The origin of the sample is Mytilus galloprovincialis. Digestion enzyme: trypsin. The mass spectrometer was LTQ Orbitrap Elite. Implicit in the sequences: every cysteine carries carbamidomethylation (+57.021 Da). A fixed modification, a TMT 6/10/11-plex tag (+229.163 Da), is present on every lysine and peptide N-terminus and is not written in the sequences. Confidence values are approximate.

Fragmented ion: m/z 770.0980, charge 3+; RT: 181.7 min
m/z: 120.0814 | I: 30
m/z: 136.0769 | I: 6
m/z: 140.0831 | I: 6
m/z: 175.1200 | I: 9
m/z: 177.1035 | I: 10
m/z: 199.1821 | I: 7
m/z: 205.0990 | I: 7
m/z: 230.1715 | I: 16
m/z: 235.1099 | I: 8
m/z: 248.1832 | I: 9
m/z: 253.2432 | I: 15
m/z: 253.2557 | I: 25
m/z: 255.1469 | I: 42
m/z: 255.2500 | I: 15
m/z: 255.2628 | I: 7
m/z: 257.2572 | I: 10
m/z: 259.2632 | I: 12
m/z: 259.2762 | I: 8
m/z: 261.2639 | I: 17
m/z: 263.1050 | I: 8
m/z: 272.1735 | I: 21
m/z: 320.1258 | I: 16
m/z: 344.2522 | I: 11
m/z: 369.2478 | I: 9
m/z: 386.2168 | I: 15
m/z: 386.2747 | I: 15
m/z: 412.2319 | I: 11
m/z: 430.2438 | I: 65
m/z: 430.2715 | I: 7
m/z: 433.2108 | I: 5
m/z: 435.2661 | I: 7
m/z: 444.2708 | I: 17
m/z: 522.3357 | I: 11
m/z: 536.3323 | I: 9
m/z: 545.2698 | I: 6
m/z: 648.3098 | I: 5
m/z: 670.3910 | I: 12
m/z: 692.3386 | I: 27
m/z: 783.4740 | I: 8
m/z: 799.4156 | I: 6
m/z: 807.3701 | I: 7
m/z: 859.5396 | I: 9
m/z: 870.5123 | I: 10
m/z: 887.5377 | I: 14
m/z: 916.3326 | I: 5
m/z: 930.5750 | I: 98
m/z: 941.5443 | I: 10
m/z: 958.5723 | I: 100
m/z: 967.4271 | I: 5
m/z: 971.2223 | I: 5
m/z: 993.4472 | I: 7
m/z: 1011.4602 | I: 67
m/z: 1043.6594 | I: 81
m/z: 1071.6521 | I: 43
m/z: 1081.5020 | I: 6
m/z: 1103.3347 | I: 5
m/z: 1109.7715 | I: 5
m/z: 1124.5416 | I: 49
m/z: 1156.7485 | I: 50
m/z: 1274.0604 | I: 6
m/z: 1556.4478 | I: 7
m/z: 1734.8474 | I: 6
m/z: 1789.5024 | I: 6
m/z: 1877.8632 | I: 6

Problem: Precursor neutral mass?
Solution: 2307.272 Da, calculated as (m/z − 1.00728) × 3.

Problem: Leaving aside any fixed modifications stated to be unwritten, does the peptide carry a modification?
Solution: No, nothing to report.

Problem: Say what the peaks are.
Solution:
y1: 175.1200
y2: 272.1735
y4: 430.2438
y5: 545.2698
y6: 692.3386
y7: 807.3701
y9: 1011.4602
y10: 1124.5416
b1: 386.2747
b6: 887.5377
b6^2: 444.2708
b7: 958.5723
b8: 1071.6521
b8^2: 536.3323
y2-NH3: 255.1469
y4-H2O: 412.2319
y9-H2O: 993.4472
b4-NH3: 670.3910
b5-NH3: 783.4740
b6-NH3: 870.5123
b6-H2O^2: 435.2661
b7-NH3: 941.5443
a6: 859.5396
a7: 930.5750
a8: 1043.6594
internal FG-CO: 177.1035
internal FG: 205.0990
internal FD-CO: 235.1099
internal FD: 263.1050
internal GFD: 320.1258
internal IGFD: 433.2108
imm. F: 120.0814
whole tag: 230.1715

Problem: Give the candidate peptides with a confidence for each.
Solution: RPFGLSALIIGFDFDGTPR
Est. probability: 99%

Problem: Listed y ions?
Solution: y1, y2, y4, y5, y6, y7, y9 and y10.

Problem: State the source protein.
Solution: Proteasome subunit alpha type (MGAL_10B051070, A0A8B6HUT7), residues 127 to 145 (shared; other genes: 1).

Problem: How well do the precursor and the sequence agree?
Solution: The theoretical value, m/z 770.0932, yields a relative error of +6.2 ppm.

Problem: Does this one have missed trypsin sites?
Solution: No.